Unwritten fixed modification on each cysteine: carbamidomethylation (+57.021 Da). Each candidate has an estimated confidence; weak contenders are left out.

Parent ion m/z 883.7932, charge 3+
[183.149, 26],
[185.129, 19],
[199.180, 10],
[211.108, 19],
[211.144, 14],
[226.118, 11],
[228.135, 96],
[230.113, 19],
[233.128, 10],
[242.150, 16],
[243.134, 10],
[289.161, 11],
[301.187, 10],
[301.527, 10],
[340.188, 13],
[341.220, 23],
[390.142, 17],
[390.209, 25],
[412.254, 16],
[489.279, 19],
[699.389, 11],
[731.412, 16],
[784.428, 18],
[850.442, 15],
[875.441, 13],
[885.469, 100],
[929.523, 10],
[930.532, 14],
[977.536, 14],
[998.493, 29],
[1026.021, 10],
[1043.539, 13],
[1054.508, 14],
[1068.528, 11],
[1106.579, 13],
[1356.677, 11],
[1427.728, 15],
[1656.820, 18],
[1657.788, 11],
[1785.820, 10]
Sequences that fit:
1. VQIAIEPIEGGDASYEFVNKVTGGR (prob. 99%)
Chemical formula: C117H185N31O39
Explained intensity: 59%
Bond coverage: 14 of 24
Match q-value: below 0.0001
Protein match: Elongation factor G (fusA, A0ABY6IAE1)
Organism: Streptomyces peucetius
Measured neutral mass: 2648.358 Da
Stretches of unproven order: V1-Q2, I5-E6, P7-I8, G10-D12, S14-Y15, F17-V18, N19-K20, G23-R25
Fragment ions: internal PI-CO (183.149) | internal IA (185.129) | b2-NH3+ (211.108) | internal PI (211.144) | b2+ (228.135) | internal QI (242.150) | internal IE (243.134) | y3+ (289.161) | internal IEP (340.188) | b3+ (341.220) | y4+ (390.209) | b4+ (412.254) | y5+ (489.279) | y7+ (731.412) | y9+ (977.536) | y19++ (998.493) | y20-NH3++ (1054.508) | y10+ (1106.579) | y12+ (1356.677) | y13+ (1427.728) | y16+ (1656.820) | y17+ (1785.820)

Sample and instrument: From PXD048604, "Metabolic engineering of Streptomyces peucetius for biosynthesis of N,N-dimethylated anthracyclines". Taxon: Streptomyces peucetius subsp. caesius. The industrial Streptomyces peucetius strain G001 was engineered with aclarubicin and rhodomycin pathway genes and a dnrS deletion to produce N,N-dimethylated anthracyclines. Label-free quantitative proteomics of the engineered strain MAG304, grown in E1 medium and harvested after 2, 3 or 4 days, was used to check whether the P450 DoxA is abundant enough. Digested with trypsin. Instrument used: Q Exactive HF. Fragmentation used: HCD.